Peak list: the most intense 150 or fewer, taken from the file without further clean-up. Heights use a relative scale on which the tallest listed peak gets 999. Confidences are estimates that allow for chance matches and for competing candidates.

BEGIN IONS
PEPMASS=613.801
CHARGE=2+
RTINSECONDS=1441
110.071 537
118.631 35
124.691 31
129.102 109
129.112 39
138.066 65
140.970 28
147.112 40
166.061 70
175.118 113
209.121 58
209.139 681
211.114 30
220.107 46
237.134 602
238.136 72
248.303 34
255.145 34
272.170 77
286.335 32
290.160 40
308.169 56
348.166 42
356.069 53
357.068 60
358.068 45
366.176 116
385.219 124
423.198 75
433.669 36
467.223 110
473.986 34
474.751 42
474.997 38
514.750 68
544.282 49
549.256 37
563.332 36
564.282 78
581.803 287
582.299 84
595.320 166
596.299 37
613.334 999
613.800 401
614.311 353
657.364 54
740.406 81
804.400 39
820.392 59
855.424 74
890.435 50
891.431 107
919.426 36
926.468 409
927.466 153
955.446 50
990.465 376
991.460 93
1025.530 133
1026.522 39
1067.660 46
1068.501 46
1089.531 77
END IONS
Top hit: HVADM(ox)INSAPR [0.99]
Modified residues: oxidation on M5 | Formula: C50H83N17O17S | Share of listed intensity explained: 60% | Neutral mass: 1225.587 Da
Explained peaks: y1 at 175.118, y2 at 272.170, y5 at 544.282, y6 at 657.364, y7 at 804.400, y8 at 919.426, y9 at 990.465, y10 at 1089.531, b2 at 237.134, b3 at 308.169, b4 at 423.198, y2-17 at 255.145, y7-64 at 740.406, y8-64 at 855.424, y9-64 at 926.468, y10-64 at 1025.530, b3-18 at 290.160, b8-64 at 820.392, b9-64 at 891.431, a2 at 209.139, precursor-64^2 at 581.803, precursor^2 at 613.800, imm(H) at 110.071, imm(R) at 129.112, b2 13C at 238.136, precursor-64^2 13C at 582.299, y9-64 13C at 927.466, y9 13C at 991.460

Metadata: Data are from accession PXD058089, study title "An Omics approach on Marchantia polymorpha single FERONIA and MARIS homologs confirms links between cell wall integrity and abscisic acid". Origin (species): Marchantia polymorpha. Recorded for this sample: run type: fraction series; material: thallus with rhizoids; pooled conditions: Tak-1, Tak-2, Mpfer-1, Mpmri-1; extract: strong cation exchange fractionation; fraction: SCX fraction 8. The sample was digested using trypsin. Measured on Q Exactive Plus (HCD).